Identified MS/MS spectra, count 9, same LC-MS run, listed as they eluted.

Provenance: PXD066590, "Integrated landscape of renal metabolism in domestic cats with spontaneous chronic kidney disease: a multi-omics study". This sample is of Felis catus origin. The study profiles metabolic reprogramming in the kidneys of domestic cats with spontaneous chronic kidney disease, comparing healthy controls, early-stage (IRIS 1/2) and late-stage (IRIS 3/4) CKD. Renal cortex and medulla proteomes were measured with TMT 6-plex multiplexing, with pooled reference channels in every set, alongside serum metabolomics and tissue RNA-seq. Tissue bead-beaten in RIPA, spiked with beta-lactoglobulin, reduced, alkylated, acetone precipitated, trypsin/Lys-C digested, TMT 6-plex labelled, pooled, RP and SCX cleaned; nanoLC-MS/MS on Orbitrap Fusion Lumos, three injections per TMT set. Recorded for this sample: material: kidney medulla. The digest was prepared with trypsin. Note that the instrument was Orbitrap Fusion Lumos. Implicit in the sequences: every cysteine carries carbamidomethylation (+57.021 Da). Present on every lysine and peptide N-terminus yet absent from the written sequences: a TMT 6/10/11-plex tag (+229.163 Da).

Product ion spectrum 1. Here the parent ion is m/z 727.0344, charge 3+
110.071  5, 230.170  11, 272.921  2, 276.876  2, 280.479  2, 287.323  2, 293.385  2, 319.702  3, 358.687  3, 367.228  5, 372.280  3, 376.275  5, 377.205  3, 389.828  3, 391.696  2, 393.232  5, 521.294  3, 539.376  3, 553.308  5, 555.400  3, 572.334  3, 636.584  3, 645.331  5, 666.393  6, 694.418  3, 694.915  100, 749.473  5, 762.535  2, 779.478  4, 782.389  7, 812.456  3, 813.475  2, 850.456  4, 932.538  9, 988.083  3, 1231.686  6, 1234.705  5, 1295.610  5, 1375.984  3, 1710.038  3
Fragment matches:
230.170: whole tag
782.389: y7
666.393: b3
553.308: b2
110.071: H immonium
645.331: y6
367.228: b1
779.478: b4
391.696: y7²⁺
First choice: HWILPQDYDHAQAEAR
Certainty: 90%
Lower-ranked matches: none in contention

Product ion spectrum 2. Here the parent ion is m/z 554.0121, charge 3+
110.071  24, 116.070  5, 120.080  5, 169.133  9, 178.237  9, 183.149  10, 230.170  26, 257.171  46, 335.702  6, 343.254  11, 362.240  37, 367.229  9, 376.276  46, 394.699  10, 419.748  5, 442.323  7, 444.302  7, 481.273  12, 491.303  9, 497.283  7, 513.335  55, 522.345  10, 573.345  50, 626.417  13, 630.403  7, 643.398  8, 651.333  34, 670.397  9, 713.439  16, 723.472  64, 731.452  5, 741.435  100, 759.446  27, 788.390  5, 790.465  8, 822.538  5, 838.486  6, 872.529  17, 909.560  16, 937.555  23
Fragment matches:
741.435: b5
723.472: y4
513.335: y2
573.345: b3
257.171: y2²⁺
376.276: y1
362.240: y4²⁺
230.170: whole tag
110.071: H immonium
937.555: b7
713.439: a5
909.560: a7
626.417: y3
343.254: b1
670.397: b4
444.302: b2
838.486: b6
822.538: y5
First choice: LTEPAPVPIHK
Certainty: 99%
Lower-ranked matches: none in contention

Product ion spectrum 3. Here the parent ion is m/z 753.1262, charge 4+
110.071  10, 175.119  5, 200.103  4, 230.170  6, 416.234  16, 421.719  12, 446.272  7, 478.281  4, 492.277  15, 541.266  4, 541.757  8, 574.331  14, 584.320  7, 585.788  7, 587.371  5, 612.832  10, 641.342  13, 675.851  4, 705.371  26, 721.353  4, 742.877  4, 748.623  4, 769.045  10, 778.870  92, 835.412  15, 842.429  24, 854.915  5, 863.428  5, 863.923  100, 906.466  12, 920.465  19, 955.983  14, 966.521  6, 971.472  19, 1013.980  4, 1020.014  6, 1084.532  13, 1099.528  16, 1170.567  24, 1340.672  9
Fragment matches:
863.923: b16²⁺
778.870: b14²⁺
705.371: y6
842.429: y7
1170.567: y10
971.472: y8
920.465: b17²⁺
1099.528: y9
416.234: b2
492.277: b8²⁺
835.412: b15²⁺
574.331: y5
955.983: b18²⁺
641.342: b12²⁺
1084.532: b20²⁺
421.719: y7²⁺
612.832: b11²⁺
110.071: H immonium
769.045: b21³⁺
1340.672: y12
541.757: y9-NH3²⁺
584.320: b10²⁺
585.788: y10²⁺
446.272: y4
966.521: b8-NH3
1020.014: b19²⁺
230.170: whole tag
854.915: b16-H2O²⁺
175.119: y1
1013.980: y19²⁺
541.266: y9-H2O²⁺
748.623: precursor-H2O⁴⁺
721.353: b13²⁺
200.103: int(AQ)
First choice: ADSRPGGLPSGGCDLGIAQEHMQAVTR
Certainty: 99%
Lower-ranked matches: none in contention

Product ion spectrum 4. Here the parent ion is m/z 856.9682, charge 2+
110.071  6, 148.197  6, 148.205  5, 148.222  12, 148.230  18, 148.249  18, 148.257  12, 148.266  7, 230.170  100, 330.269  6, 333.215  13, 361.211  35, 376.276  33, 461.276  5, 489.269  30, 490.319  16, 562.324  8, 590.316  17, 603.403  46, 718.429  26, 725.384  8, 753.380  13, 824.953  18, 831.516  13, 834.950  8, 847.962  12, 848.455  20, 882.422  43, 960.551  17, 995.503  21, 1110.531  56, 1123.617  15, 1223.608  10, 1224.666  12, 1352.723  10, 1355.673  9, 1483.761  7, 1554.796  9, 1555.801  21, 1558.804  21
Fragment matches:
230.170: whole tag
1110.531: b7
603.403: y3
882.422: b5
361.211: b1
376.276: y1
489.269: b2
718.429: y4
995.503: b6
848.455: precursor-NH3²⁺
960.551: y6
590.316: b3
490.319: y2
1123.617: y7
831.516: y5
753.380: b4
333.215: a1
1224.666: y8
847.962: precursor-H2O²⁺
1352.723: y9
1223.608: b8
725.384: a4
461.276: a2
First choice: MQTYEIDLNK
Certainty: 99%
Lower-ranked matches: none in contention

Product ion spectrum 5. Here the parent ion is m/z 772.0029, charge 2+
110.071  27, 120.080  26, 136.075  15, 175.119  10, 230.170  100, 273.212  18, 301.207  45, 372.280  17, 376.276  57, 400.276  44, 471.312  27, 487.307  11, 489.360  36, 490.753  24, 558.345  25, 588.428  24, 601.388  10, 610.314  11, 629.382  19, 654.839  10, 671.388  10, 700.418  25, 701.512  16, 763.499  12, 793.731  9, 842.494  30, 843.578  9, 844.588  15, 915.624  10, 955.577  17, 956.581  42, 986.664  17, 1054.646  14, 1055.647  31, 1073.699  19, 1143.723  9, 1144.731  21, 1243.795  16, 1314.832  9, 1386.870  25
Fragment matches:
230.170: whole tag
376.276: y1
301.207: b1
400.276: b2
489.360: y2
842.494: b8
471.312: b3
558.345: b4
700.418: b6
588.428: y3
629.382: b5
273.212: a1
372.280: a2
955.577: b9
701.512: y4
1054.646: b10
601.388: a5
843.578: y6
1143.723: y10
First choice: AVASAAAALVLK
Certainty: 99%
Lower-ranked matches: none in contention

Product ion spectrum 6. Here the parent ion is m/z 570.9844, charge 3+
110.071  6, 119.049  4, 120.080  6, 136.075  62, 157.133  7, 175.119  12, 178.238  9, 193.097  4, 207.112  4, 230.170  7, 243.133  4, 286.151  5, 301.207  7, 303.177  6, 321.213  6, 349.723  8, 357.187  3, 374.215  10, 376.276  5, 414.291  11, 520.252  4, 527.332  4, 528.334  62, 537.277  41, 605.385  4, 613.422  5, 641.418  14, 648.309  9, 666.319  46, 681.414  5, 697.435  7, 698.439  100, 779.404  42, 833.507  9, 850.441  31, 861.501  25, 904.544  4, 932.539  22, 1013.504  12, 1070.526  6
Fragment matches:
698.439: b5
136.075: Y immonium
528.334: b3
666.319: y5
779.404: y6
537.277: y4
850.441: y7
861.501: b6
932.539: b7
641.418: b4
1013.504: y8
175.119: y1
414.291: b2
374.215: y3
833.507: a6
648.309: y5-H2O
230.170: whole tag
301.207: b1
303.177: y2
1070.526: y9
613.422: a4
286.151: y2-NH3
681.414: b5-NH3
243.133: int(LE)
520.252: y4-NH3
904.544: a7
357.187: y3-NH3
First choice: ALNLGYALEYAQR
Certainty: 99%
Lower-ranked matches: none in contention

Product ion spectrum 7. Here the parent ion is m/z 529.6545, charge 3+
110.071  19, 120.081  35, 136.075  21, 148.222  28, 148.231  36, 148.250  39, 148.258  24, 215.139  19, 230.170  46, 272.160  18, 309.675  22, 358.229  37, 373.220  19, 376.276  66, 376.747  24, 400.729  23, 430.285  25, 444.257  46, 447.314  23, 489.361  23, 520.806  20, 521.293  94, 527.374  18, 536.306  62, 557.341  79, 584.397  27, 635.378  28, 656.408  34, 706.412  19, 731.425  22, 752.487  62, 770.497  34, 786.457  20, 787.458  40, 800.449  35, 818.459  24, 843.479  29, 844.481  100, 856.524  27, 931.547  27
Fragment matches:
521.293: b2
557.341: y5
444.257: y4
230.170: whole tag
358.229: b1
800.449: b5-H2O
656.408: y6
856.524: y8
931.547: b6
818.459: b5
731.425: b4
136.075: Y immonium
373.220: y3
First choice: QYPISLVLAPTR
Certainty: 99%
Lower-ranked matches: none in contention

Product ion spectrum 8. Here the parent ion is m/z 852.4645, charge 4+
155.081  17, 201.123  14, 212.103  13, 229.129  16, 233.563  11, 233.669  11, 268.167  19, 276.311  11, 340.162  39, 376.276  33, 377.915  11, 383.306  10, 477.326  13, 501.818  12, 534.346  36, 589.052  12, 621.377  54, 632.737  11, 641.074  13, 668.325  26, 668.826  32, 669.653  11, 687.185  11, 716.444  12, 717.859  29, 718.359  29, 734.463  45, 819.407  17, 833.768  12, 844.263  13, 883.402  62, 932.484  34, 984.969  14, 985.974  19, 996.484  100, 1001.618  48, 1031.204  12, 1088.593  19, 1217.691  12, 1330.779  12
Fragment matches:
996.484: b6
883.402: b5
621.377: y4
1001.618: y8
734.463: y5
340.162: int(PNQ)
534.346: y3
932.484: b6-CH4SO
376.276: y1
268.167: int(PGI)
819.407: b5-CH4SO
155.081: int(PG)
201.123: int(SI)
477.326: y2
212.103: int(PN)
1330.779: y11
1217.691: y10
716.444: y5-H2O
First choice: FM[Oxidation]CAQLPNQVLESISIIDTPGILSGTK
Certainty: 90%
Lower-ranked matches: none in contention

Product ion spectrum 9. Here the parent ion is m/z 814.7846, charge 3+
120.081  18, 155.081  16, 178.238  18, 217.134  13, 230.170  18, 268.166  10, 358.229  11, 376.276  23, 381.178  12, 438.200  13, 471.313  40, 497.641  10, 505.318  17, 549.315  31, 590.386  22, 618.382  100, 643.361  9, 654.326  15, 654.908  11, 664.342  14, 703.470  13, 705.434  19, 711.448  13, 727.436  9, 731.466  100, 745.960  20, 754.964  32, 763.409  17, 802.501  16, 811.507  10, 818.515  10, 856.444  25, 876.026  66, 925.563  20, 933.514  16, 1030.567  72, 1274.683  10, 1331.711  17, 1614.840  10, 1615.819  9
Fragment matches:
618.382: b4
731.466: b5
1030.567: y10
471.313: b3
549.315: y5
856.444: y17²⁺
590.386: a4
925.563: b7
120.081: F immonium
230.170: whole tag
763.409: y7
1331.711: y13
933.514: y9
155.081: int(PG)
664.342: y6
438.200: int(PPGEG)
703.470: a5
381.178: int(PPGE)
358.229: b2
1614.840: y16
268.166: int(PGI)
1274.683: y12
First choice: GALFLPPGEGPFPGIVDLFGGR
Certainty: 99%
Lower-ranked matches: none in contention